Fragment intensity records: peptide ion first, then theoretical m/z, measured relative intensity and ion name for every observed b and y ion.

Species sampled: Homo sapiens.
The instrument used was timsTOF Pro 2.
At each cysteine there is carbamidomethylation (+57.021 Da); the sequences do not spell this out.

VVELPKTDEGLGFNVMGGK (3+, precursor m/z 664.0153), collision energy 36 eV
261.1557 36 y_3
328.1867 50 b_3
392.1962 57 y_4
441.2708 34 b_4
491.2646 50 y_5
538.3235 36 b_5
605.3076 46 y_6
666.4185 54 b_6
750.3907 49 b_14^2
752.3760 30 y_7
775.3876 85 y_15^2
809.3975 62 y_8
831.9296 53 y_16^2
865.4451 34 b_16^2
896.4509 83 y_17^2
922.4666 19 b_18^2
945.9851 62 y_18^2
979.5030 43 y_10
1068.5571 100 b_10
1223.5725 42 y_12
1324.6202 32 y_13

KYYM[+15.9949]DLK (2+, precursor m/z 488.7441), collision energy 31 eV
455.2289 52 b_3
522.2592 100 y_4
685.3225 28 y_5
717.2913 41 b_5
848.3859 66 y_6

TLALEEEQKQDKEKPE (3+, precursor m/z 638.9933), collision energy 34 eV
215.1390 85 b_2
245.1132 58 y_2
286.1761 76 b_3
373.1900 60 y_6^2
373.2082 92 y_3
629.8173 88 y_10^2
630.3457 33 y_5
694.3386 100 y_11^2
745.3727 63 y_6
758.8599 68 y_12^2
815.4020 98 y_13^2
850.9205 95 y_14^2
1001.5262 76 y_8
1258.6273 49 y_10
1387.6699 80 y_11

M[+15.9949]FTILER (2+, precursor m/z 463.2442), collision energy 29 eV
304.1616 22 y_2
417.2456 45 y_3
530.3297 100 y_4
631.3774 60 y_5
778.4457 83 y_6

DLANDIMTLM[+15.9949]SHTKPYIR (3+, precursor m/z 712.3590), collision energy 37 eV
229.1183 46 b_2
300.1554 42 b_3
414.1983 16 b_4
529.2253 52 b_5
548.3191 32 y_4
574.7977 30 y_9^2
631.3397 58 y_10^2
642.3093 42 b_6
676.4141 53 y_5
681.8635 56 y_11^2
747.3838 32 y_12^2
777.4617 42 y_6
803.9258 49 y_13^2
861.4393 43 y_14^2
918.4608 52 y_15^2
953.9793 100 y_16^2
1001.5527 27 y_8
1148.5881 27 y_9

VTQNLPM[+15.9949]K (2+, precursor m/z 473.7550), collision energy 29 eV
294.1482 39 y_2
391.2010 85 y_3
443.2249 31 b_4
504.2850 41 y_4
556.3090 40 b_5
618.3279 33 y_5
653.3617 28 b_6
746.3865 93 y_6
800.3971 28 b_7
847.4342 100 y_7

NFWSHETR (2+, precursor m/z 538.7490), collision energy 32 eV
262.1186 20 b_2
276.1666 40 y_2
405.2092 24 y_3
448.1979 28 b_3
535.2300 14 b_4
542.2681 21 y_4
629.3002 83 y_5
672.2889 20 b_5
801.3315 19 b_6
815.3795 100 y_6
902.3792 11 b_7
962.4479 20 y_7

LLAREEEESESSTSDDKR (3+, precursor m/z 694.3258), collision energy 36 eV
303.2139 30 y_2
448.2094 33 y_8^2
454.3136 34 b_4
512.7307 33 y_9^2
533.2678 23 y_4
556.2467 32 y_10^2
593.7830 100 b_10^2
620.2998 36 y_5
637.2990 26 b_11^2
712.3988 23 b_6
721.3475 36 y_6
731.3388 25 b_13^2
808.3795 26 y_7
841.4414 32 b_7
895.4116 50 y_8
927.9010 48 y_16^2
970.4840 39 b_8
984.4431 36 y_17^2
1024.4541 13 y_9
1057.5160 24 b_9
1111.4862 5 y_10
1186.5586 9 b_10
1273.5907 8 b_11